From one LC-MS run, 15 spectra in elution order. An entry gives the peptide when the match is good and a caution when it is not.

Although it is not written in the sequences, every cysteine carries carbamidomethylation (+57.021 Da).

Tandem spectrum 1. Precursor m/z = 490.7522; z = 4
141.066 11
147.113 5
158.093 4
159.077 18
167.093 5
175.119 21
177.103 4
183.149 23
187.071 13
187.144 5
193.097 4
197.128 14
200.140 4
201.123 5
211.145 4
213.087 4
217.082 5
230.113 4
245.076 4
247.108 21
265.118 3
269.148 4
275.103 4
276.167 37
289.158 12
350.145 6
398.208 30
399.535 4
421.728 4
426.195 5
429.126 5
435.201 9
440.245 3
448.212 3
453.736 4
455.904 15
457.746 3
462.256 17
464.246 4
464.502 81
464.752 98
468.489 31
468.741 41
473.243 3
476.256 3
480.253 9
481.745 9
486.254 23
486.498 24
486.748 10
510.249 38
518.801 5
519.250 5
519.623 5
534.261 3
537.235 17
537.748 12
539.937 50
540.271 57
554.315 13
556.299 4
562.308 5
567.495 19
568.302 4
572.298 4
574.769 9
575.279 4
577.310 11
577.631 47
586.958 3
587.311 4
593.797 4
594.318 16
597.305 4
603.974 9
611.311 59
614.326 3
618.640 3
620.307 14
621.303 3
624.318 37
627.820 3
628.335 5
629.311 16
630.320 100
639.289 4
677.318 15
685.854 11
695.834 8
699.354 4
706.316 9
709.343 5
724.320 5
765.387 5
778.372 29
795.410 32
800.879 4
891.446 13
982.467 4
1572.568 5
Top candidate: AGTLARLEEQRDEQTSR
Match probability: 0.99
Next best: none in contention
Peaks accounted for: y1+ = 175.119; y5+ = 620.307; y8++ = 510.249; y9++ = 574.769; y10++ = 639.289; y11++ = 695.834; y13+++ = 539.937; y14+++ = 577.631; y15+++ = 611.311; y16+++ = 630.320; b3+ = 230.113; y1-NH3+ = 158.093; y4-H2O+ = 473.243; y13-NH3++ = 800.879; b9-H2O++ = 462.256; precursor-H2O++++ = 486.254; precursor-NH3++++ = 486.498; precursor-NH3++++ isotope = 486.748; y13+++ isotope = 540.271

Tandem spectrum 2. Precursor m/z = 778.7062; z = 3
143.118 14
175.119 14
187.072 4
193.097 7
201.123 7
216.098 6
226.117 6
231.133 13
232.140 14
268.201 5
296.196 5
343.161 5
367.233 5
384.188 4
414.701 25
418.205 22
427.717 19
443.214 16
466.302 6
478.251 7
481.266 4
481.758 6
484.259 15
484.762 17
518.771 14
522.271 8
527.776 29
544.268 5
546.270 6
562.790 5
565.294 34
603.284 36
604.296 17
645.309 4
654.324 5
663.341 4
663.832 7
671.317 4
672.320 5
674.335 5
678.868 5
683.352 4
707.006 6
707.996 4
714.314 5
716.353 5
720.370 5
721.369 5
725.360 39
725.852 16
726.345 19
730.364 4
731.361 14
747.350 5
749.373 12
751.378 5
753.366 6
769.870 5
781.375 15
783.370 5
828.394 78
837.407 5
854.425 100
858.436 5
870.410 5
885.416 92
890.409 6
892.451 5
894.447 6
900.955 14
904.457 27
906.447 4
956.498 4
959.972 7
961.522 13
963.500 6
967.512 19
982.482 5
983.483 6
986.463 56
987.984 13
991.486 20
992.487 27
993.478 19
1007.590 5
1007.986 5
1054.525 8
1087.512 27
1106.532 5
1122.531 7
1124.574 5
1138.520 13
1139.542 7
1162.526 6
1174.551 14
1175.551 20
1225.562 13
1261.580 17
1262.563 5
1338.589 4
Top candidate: [Acetyl]-M[Oxidation]VLAVSDGELSSTTGPQGQGEGR
Match probability: 0.90
Next best: none in contention
Peaks accounted for: y1+ = 175.119; y2+ = 232.140; y4+ = 418.205; y6+ = 603.284; y8+ = 828.394; y8++ = 414.701; y9+ = 885.416; y9++ = 443.214; y10+ = 986.463; y11+ = 1087.512; y12+ = 1174.551; y13+ = 1261.580; y7-NH3+ = 714.314; TGPQ internal = 384.188

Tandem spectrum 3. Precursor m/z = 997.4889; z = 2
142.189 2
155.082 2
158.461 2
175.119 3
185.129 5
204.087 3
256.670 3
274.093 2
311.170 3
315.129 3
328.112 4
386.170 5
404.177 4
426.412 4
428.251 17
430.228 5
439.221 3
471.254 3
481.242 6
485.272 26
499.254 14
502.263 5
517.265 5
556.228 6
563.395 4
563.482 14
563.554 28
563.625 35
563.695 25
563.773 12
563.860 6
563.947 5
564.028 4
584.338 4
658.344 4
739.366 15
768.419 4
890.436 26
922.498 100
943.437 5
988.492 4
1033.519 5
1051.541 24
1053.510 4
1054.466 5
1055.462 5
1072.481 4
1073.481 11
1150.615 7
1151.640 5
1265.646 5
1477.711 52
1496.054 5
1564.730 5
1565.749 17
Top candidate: ALSGTSPDDVQ[Deamidated]PGPSVGPPSK
Match probability: 0.99
Next best: none in contention
Peaks accounted for: y4+ = 428.251; y5+ = 485.272; y6+ = 584.338; y8+ = 768.419; y10+ = 922.498; y11+ = 1051.541; y12+ = 1150.615; y13+ = 1265.646; y15+ = 1477.711; y15++ = 739.366; y16+ = 1564.730; b2+ = 185.129; b5+ = 430.228; b6+ = 517.265; b10+ = 943.437; b11+ = 1072.481; y11-H2O+ = 1033.519; b4-H2O+ = 311.170; b6-H2O+ = 499.254; b11-H2O+ = 1054.466; b11-NH3+ = 1055.462; precursor-H2O++ = 988.492; PG internal = 155.082; PDD internal = 328.112; PDDVQ[Deamidated] internal = 556.228

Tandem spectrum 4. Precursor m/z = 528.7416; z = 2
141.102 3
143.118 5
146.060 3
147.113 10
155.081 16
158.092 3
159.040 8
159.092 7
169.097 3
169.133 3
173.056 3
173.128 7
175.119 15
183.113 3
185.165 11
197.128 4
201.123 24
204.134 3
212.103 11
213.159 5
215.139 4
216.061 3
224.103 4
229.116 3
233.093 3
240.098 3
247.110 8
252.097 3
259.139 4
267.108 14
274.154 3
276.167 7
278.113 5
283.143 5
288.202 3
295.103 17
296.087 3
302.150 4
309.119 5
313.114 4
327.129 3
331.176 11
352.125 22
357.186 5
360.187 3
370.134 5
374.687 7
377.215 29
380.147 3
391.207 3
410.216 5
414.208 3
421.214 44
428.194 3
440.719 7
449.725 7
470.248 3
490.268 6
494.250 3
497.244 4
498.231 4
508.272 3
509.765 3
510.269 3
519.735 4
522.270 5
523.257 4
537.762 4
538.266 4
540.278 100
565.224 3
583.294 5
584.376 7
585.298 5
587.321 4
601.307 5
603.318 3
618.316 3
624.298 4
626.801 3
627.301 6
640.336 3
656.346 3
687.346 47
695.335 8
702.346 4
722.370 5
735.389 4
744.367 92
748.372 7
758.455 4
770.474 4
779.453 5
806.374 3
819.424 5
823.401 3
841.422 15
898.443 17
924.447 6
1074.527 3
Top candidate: [Carbamyl]-DGPGFYTTR
Match probability: 0.99
Next best: none in contention
Peaks accounted for: y1+ = 175.119; y2+ = 276.167; y3+ = 377.215; y4+ = 540.278; y5+ = 687.346; y6+ = 744.367; y7+ = 841.422; y7++ = 421.214; y8+ = 898.443; y8++ = 449.725; b1+ = 159.040; b2+ = 216.061; b3+ = 313.114; b4+ = 370.134; y1-NH3+ = 158.092; y2-NH3+ = 259.139; y3-NH3+ = 360.187; y4-H2O+ = 522.270; y4-NH3+ = 523.257; y8-H2O++ = 440.719; b3-H2O+ = 295.103; b4-H2O+ = 352.125; precursor-H2O++ = 519.735; GP internal = 155.081; GPG internal = 212.103; PGF internal = 302.150

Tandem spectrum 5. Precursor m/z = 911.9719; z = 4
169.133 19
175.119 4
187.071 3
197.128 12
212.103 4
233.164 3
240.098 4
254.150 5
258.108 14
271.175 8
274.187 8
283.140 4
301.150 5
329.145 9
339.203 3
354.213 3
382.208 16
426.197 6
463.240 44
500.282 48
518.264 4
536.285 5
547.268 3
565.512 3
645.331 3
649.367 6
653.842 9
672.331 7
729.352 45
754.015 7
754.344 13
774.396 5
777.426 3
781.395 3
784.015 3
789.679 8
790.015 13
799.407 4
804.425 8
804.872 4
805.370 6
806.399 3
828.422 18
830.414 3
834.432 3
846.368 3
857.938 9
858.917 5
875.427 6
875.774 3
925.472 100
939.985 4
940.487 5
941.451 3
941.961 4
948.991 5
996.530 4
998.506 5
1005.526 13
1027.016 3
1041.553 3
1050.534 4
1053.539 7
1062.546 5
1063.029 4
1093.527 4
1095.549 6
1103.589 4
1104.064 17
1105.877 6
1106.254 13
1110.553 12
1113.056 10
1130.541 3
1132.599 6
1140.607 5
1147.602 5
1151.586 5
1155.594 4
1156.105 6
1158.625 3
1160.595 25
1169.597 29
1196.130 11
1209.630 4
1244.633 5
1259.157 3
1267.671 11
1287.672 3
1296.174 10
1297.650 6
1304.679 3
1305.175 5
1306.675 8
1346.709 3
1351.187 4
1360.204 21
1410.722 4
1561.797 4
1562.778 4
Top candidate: EGAAPGAARPTAPNAQTPSHLGATLPVGQPVGGDPEVR via the M+1 peak
Match probability: 0.90
Next best: none in contention
Peaks accounted for: y1+ = 175.119; y2+ = 274.187; y4+ = 500.282; y6+ = 672.331; y7+ = 729.352; y8+ = 828.422; y9+ = 925.472; y9++ = 463.240; y10+ = 1053.539; y11+ = 1110.553; y12+ = 1209.630; y13+ = 1306.675; y13++ = 653.842; b2+ = 187.071; b3+ = 258.108; b4+ = 329.145; b5+ = 426.197; b9+ = 781.395; b12+ = 1050.534; b20++ = 941.961; b21++ = 998.506; b22++ = 1027.016; b24++ = 1113.056; b25++ = 1169.597; b27++ = 1267.671; b28++ = 1296.174; b29++ = 1360.204; y10-H2O++ = 518.264; y11-NH3+ = 1093.527; y11-NH3++ = 547.268; y13-NH3++ = 645.331; b3-H2O+ = 240.098; b25-H2O++ = 1160.595; b27-NH3++ = 1259.157; b29-H2O++ = 1351.187; a4+ = 301.150; PV-CO internal = 169.133; PV internal = 197.128; PN internal = 212.103; PVG internal = 254.150; APN internal = 283.140; PVGQ internal = 382.208

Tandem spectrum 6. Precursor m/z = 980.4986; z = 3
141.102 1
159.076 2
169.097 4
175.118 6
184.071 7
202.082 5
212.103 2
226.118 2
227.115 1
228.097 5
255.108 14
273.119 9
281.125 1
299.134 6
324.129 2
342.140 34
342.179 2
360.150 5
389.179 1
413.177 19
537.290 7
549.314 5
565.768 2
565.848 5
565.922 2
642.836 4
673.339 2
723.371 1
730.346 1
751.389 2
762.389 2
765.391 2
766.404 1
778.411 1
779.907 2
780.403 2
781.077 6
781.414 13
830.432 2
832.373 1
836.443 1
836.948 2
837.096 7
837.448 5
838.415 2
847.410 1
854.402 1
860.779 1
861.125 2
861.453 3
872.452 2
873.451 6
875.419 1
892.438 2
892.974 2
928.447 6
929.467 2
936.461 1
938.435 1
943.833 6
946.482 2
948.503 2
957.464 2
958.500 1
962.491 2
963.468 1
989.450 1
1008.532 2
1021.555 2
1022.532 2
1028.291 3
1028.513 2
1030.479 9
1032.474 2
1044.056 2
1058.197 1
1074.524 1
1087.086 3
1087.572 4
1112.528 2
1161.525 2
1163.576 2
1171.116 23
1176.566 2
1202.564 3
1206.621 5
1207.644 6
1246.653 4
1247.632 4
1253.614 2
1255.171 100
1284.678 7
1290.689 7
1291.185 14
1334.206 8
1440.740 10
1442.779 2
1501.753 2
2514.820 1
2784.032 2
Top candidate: [Carbamyl]-ASASAPAPASATEILLTPAREEQPPQHR
Match probability: 0.90
Next best: none in contention
Peaks accounted for: y1+ = 175.118; y4+ = 537.290; y6+ = 762.389; y9+ = 1176.566; y10+ = 1247.632; y12++ = 723.371; y13++ = 779.907; y14++ = 836.443; y19++ = 1087.086; y21++ = 1171.116; y22++ = 1206.621; y23++ = 1255.171; y24++ = 1290.689; y25++ = 1334.206; b2+ = 202.082; b3+ = 273.119; b4+ = 360.150; b10+ = 854.402; y16-H2O++ = 948.503; y23-NH3++ = 1246.653; b2-H2O+ = 184.071; b3-H2O+ = 255.108; b4-H2O+ = 342.140; b5-H2O+ = 413.177; AP-CO internal = 141.102; SA internal = 159.076; AP internal = 169.097; QP internal = 226.118; y13++ isotope = 780.403; y14++ isotope = 836.948; y24++ isotope = 1291.185

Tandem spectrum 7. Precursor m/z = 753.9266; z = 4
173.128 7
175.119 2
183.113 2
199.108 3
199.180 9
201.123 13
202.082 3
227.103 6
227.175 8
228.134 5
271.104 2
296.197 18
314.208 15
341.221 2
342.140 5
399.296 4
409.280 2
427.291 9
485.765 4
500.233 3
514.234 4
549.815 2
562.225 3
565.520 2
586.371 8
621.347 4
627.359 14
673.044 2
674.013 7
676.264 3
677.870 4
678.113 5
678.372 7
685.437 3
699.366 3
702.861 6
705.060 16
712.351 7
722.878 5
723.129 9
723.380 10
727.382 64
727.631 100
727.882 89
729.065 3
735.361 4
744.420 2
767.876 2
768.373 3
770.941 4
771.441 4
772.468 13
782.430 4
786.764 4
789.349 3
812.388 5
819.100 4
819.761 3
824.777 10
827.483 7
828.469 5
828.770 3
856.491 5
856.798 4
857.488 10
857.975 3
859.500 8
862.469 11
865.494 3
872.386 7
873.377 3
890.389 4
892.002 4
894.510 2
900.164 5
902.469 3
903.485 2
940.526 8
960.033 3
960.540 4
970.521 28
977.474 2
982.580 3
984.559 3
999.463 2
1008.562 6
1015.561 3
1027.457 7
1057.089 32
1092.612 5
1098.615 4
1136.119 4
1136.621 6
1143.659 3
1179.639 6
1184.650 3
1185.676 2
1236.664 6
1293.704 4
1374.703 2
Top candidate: ISIIINSSAPPHTILNELKPEQVEQLK via the M+1 peak
Match probability: 0.90
Next best: none in contention
Peaks accounted for: y6+ = 744.420; y8+ = 970.521; y8++ = 485.765; y9+ = 1098.615; y9++ = 549.815; y16++ = 960.033; y17++ = 1008.562; y18++ = 1057.089; y18+++ = 705.060; y19++ = 1092.612; y20++ = 1136.119; y21++ = 1179.639; y21+++ = 786.764; y22++ = 1236.664; y22+++ = 824.777; y23+++ = 862.469; y24+++ = 900.164; b2+ = 201.123; b3+ = 314.208; b4+ = 427.291; b2-H2O+ = 183.113; b3-H2O+ = 296.197; b4-H2O+ = 409.280; b15-NH3++ = 770.941; a2+ = 173.128; a4+ = 399.296; PE-CO internal = 199.108; II-CO internal = 199.180; NS internal = 202.082; PE internal = 227.103; II internal = 227.175; IN internal = 228.134; IIN internal = 341.221; b15-NH3++ isotope = 771.441; y16++ isotope = 960.540; y20++ isotope = 1136.621

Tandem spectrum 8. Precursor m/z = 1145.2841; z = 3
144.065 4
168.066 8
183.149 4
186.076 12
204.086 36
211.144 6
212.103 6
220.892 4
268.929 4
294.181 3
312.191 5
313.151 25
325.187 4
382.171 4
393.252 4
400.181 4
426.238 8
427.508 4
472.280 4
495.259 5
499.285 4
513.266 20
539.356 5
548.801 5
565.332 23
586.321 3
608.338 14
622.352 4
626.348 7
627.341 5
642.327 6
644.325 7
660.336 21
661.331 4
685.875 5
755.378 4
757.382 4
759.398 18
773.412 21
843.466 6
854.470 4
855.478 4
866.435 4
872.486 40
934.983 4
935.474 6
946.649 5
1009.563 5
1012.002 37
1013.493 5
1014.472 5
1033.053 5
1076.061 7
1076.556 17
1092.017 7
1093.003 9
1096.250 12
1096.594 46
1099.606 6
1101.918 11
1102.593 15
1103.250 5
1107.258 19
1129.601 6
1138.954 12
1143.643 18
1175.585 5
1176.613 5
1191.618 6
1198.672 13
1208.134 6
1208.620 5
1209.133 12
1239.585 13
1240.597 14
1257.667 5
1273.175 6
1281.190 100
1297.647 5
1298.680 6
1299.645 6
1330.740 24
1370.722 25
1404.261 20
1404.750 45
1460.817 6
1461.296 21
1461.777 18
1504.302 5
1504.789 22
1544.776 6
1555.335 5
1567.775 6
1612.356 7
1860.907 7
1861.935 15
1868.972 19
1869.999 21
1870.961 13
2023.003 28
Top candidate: IPNTSLFVPLTVKPQGPSADGDVGAELTRPLDK via the M+1 peak
Match probability: 0.90
Next best: none in contention
Peaks accounted for: y4+ = 472.280; y10+ = 1099.606; y11+ = 1198.672; y13+ = 1370.722; y13++ = 685.875; y20+ = 2023.003; y20++ = 1012.002; y21++ = 1076.061; y25++ = 1281.190; y26++ = 1330.740; y27++ = 1404.261; y28++ = 1460.817; y29++ = 1504.302; y32+++ = 1107.258; b2+ = 211.144; b3+ = 325.187; b4+ = 426.238; b5+ = 513.266; b6+ = 626.348; b7+ = 773.412; b8+ = 872.486; b5-H2O+ = 495.259; b6-H2O+ = 608.338; b8-H2O+ = 854.470; a2+ = 183.149; precursor-H2O+++ = 1138.954; PLT-H2O internal = 294.181; PLT internal = 312.191; PNT internal = 313.151; PNTS internal = 400.181; PLTVK internal = 539.356; PNTSLF internal = 660.336; b8-H2O+ isotope = 855.478; y21++ isotope = 1076.556

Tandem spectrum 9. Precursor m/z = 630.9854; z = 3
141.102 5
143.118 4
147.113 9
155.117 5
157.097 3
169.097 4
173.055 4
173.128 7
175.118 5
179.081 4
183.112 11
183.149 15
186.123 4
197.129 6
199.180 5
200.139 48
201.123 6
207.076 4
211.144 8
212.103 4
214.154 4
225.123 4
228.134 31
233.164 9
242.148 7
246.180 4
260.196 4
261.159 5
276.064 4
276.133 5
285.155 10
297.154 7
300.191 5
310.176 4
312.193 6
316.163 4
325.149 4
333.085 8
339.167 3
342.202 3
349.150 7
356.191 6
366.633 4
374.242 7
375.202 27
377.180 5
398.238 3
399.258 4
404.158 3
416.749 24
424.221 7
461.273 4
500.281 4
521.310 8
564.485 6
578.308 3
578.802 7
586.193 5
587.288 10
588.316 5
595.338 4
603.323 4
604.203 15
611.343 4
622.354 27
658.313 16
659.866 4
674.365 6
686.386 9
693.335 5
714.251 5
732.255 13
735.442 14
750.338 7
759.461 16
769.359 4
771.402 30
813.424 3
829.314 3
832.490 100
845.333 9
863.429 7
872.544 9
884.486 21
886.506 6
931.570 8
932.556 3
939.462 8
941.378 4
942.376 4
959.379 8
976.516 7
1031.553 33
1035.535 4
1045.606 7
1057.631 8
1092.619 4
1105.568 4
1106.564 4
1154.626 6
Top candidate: GDCDGVQINVPITFQVK via the M+1 peak
Match probability: 0.90
Next best: none in contention
Peaks accounted for: y1+ = 147.113; y2+ = 246.180; y3+ = 374.242; y4+ = 521.310; y4++ = 261.159; y5+ = 622.354; y6+ = 735.442; y7+ = 832.490; y7++ = 416.749; y8+ = 931.570; y9+ = 1045.606; b2+ = 173.055; b3+ = 333.085; b6+ = 604.203; b7+ = 732.255; b8+ = 845.333; b9+ = 959.379; b6-H2O+ = 586.193; b7-H2O+ = 714.251; b9-H2O+ = 941.378; b9-NH3+ = 942.376; GVQ internal = 285.155; PIT internal = 312.193; QIN internal = 356.191; FQV internal = 375.202; TFQ internal = 377.180; GVQI internal = 398.238; PITFQV internal = 686.386

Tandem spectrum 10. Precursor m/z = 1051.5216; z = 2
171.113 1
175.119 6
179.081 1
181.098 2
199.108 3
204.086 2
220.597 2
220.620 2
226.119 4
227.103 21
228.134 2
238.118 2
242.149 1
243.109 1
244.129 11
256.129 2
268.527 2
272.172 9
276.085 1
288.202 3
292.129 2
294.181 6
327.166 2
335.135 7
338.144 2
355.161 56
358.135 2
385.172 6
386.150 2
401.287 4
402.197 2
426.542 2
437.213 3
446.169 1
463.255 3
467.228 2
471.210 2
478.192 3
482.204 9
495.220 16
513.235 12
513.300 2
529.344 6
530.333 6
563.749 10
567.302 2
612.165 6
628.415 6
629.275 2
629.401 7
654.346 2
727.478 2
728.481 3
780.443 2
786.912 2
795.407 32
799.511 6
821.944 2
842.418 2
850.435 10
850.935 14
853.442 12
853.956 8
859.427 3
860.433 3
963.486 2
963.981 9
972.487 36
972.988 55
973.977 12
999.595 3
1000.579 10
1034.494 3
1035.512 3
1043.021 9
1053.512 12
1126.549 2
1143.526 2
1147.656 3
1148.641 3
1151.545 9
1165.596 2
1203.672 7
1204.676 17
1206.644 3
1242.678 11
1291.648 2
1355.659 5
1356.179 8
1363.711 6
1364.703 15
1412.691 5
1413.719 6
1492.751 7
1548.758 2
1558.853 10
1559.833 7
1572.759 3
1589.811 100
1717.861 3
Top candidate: GTPEQPQCGFSNAVVQ[Deamidated]ILR
Match probability: 0.75
Next best: GTPEQPQCGFSN[Deamidated]AVVQILR - 0.25
Peaks accounted for under the best match: y1+ = 175.119; y2+ = 288.202; y3+ = 401.287; y4+ = 530.333; y5+ = 629.401; y6+ = 728.481; y7+ = 799.511; y9+ = 1000.579; y10+ = 1147.656; y11+ = 1204.676; y12+ = 1364.703; y13+ = 1492.751; y14+ = 1589.811; y14++ = 795.407; y15+ = 1717.861; y15++ = 859.427; y17++ = 972.487; b3+ = 256.129; b4+ = 385.172; b5+ = 513.235; y4-NH3+ = 513.300; y14-NH3+ = 1572.759; y15-H2O++ = 850.435; y15-NH3++ = 850.935; y17-H2O++ = 963.486; y17-NH3++ = 963.981; b3-H2O+ = 238.118; b5-H2O+ = 495.220; a3+ = 228.134; precursor-NH3++ = 1043.021; AV internal = 171.113; TP-H2O internal = 181.098; TP internal = 199.108; QP internal = 226.119; PE internal = 227.103; GFS internal = 292.129; PEQ internal = 355.161; PQC internal = 386.150; y17++ isotope = 972.988

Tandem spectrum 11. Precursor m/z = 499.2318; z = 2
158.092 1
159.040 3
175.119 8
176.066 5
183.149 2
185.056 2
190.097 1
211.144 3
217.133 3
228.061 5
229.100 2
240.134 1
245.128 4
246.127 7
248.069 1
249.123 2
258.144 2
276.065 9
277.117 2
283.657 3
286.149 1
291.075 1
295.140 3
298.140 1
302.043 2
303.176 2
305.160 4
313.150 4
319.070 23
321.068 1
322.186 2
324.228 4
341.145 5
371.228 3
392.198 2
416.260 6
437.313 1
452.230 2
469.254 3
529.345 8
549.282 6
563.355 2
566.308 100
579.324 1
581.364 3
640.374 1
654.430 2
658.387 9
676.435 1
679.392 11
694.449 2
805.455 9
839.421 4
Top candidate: [Carbamyl]-DCIPFFR
Match probability: 0.99
Next best: none in contention
Peaks accounted for: y1+ = 175.119; y2+ = 322.186; y3+ = 469.254; y4+ = 566.308; y4++ = 283.657; y5+ = 679.392; y6+ = 839.421; b1+ = 159.040; b2+ = 319.070; y1-NH3+ = 158.092; y2-NH3+ = 305.160; y3-NH3+ = 452.230; y4-NH3+ = 549.282; a2+ = 291.075; IP-CO internal = 183.149; IP internal = 211.144; PF-CO internal = 217.133; PF internal = 245.128; PFF internal = 392.198

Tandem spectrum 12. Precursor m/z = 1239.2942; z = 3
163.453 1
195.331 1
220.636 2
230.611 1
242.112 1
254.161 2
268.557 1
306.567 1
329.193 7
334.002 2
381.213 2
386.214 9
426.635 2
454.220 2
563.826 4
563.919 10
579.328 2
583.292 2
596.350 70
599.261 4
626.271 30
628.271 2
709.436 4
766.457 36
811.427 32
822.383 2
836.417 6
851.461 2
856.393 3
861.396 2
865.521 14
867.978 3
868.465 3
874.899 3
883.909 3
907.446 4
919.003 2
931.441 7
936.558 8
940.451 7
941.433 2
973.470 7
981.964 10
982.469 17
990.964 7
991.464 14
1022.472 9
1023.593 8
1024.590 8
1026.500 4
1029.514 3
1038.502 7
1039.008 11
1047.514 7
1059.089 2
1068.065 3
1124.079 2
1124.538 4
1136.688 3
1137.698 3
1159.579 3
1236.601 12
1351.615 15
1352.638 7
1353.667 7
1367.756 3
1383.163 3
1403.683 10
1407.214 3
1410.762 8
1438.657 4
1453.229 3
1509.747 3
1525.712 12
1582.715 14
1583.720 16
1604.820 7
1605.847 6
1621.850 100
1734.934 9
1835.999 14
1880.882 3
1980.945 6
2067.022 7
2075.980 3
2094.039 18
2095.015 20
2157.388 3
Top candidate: RPPCDPLADTIDSSGPSLTLPNGGCLSAVGLPLGPGR via the M+1 peak
Match probability: 0.90
Next best: none in contention
Peaks accounted for: y3+ = 329.193; y4+ = 386.214; y6+ = 596.350; y7+ = 709.436; y8+ = 766.457; y9+ = 865.521; y10+ = 936.558; y11+ = 1023.593; y12+ = 1136.688; y15+ = 1410.762; y17+ = 1621.850; y17++ = 811.427; y18+ = 1734.934; y18++ = 867.978; y19+ = 1835.999; b2+ = 254.161; b5+ = 626.271; b7+ = 836.417; b8+ = 907.446; b8++ = 454.220; b9+ = 1022.472; b11+ = 1236.601; b12+ = 1351.615; b13+ = 1438.657; b14+ = 1525.712; b15+ = 1582.715; b17++ = 883.909; b18++ = 940.451; b19+ = 1980.945; b19++ = 990.964; b20+ = 2094.039; b20++ = 1047.514; y6-NH3+ = 579.328; y17-NH3+ = 1604.820; b17-H2O++ = 874.899; b18-H2O++ = 931.441; b19-H2O++ = 981.964; b19-NH3++ = 982.469; b20-H2O+ = 2075.980; b20-H2O++ = 1038.502; b20-NH3++ = 1039.008; SGP internal = 242.112; PNGGCL internal = 599.261; b19++ isotope = 991.464; y11+ isotope = 1024.590; y12+ isotope = 1137.698; b15+ isotope = 1583.720

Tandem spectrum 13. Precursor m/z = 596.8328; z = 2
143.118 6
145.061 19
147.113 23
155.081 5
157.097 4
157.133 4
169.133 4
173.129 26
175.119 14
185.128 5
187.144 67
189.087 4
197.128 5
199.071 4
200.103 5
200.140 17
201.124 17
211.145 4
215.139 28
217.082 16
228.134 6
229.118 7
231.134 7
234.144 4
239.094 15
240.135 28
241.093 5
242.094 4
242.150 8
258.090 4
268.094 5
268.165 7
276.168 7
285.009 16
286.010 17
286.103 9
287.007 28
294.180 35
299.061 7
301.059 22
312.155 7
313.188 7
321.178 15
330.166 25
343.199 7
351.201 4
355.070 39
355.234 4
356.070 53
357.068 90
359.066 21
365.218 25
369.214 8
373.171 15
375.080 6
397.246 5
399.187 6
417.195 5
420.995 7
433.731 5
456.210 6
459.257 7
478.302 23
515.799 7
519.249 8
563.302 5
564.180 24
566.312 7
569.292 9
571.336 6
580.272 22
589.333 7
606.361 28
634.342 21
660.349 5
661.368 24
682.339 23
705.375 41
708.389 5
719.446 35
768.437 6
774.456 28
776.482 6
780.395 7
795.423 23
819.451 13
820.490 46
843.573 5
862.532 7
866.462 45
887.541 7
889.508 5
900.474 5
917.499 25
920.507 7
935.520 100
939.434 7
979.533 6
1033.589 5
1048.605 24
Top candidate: [Carbamyl]-TLDTIQLAFK
Match probability: 0.99
Next best: none in contention
Peaks accounted for: y1+ = 147.113; y2+ = 294.180; y3+ = 365.218; y4+ = 478.302; y5+ = 606.361; y6+ = 719.446; y7+ = 820.490; y8+ = 935.520; y9+ = 1048.605; b1+ = 145.061; b3+ = 373.171; y2-H2O+ = 276.168; y5-NH3+ = 589.333; y8-H2O+ = 917.499; y8-H2O++ = 459.257; y9-H2O++ = 515.799; b2-H2O+ = 240.135; b4-H2O+ = 456.210; b5-H2O+ = 569.292; LDT-H2O internal = 312.155; QLA internal = 313.188; LDT internal = 330.166; TIQ internal = 343.199; IQL internal = 355.234

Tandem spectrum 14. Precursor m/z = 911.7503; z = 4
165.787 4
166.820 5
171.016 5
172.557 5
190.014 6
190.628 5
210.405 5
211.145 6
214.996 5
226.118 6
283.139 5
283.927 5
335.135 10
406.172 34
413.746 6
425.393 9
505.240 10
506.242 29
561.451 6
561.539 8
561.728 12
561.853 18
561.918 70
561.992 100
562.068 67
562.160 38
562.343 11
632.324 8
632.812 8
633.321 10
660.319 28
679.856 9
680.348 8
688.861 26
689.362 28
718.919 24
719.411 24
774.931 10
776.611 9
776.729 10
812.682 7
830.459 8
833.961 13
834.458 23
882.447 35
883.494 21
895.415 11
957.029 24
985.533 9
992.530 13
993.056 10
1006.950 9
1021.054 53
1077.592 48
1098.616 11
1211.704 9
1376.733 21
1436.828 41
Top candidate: ASLPNLSHVTENLIIGAFVTEPQIIQERPLTNK via the M+1 peak
Match probability: 0.85
Next best: none in contention
Peaks accounted for: y8+ = 985.533; y9+ = 1098.616; y10+ = 1211.704; y12+ = 1436.828; y12++ = 718.919; y14++ = 833.961; y15++ = 883.494; y16++ = 957.029; y17++ = 992.530; y18++ = 1021.054; y19++ = 1077.592; b12++ = 632.324; b13+ = 1376.733; b13++ = 688.861; b16++ = 830.459; y13-NH3++ = 774.931; b13-H2O++ = 679.856; b13-NH3++ = 680.348; b13++ isotope = 689.362; y14++ isotope = 834.458

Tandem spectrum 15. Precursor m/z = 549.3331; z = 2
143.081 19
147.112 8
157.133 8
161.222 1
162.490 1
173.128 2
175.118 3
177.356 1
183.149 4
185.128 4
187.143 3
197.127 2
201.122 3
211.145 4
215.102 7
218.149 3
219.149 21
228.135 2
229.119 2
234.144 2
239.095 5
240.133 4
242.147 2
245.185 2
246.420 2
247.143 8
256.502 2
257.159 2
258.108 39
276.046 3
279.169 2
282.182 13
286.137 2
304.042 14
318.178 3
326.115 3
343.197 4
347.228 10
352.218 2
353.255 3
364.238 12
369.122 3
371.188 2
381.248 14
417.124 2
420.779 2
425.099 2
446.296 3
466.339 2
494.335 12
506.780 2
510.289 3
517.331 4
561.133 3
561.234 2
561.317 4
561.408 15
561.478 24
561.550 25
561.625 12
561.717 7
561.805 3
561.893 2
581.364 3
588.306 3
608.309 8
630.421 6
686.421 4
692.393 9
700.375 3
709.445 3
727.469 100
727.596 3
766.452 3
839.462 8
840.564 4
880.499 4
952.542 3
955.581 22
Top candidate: [Carbamyl]-VDLPLAVLSK
Match probability: 0.99
Next best: none in contention
Peaks accounted for: y1+ = 147.112; y2+ = 234.144; y3+ = 347.228; y4+ = 446.296; y5+ = 517.331; y6+ = 630.421; y7+ = 727.469; y7++ = 364.238; y8++ = 420.779; y9+ = 955.581; b1+ = 143.081; b2+ = 258.108; b3+ = 371.188; a3+ = 343.197; LA-CO internal = 157.133; LS-CO internal = 173.128; LP-CO internal = 183.149; LA internal = 185.128; LS internal = 201.122; LP internal = 211.145; DL internal = 229.119; PLA internal = 282.182; PLAV internal = 381.248; PLAVL internal = 494.335; PLAVLS internal = 581.364

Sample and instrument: Sample: Homo sapiens. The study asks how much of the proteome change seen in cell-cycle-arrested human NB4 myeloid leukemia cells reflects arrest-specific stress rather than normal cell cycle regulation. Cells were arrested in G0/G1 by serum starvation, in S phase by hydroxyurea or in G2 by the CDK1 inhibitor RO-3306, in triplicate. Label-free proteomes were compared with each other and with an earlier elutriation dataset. Experimental condition: strain: NB4; material: cells; medium: RPMI-1640; method: label-free nanoLC-MS/MS, Q Exactive, Top10 HCD. Proteins were digested with trypsin. Fragmentation: HCD.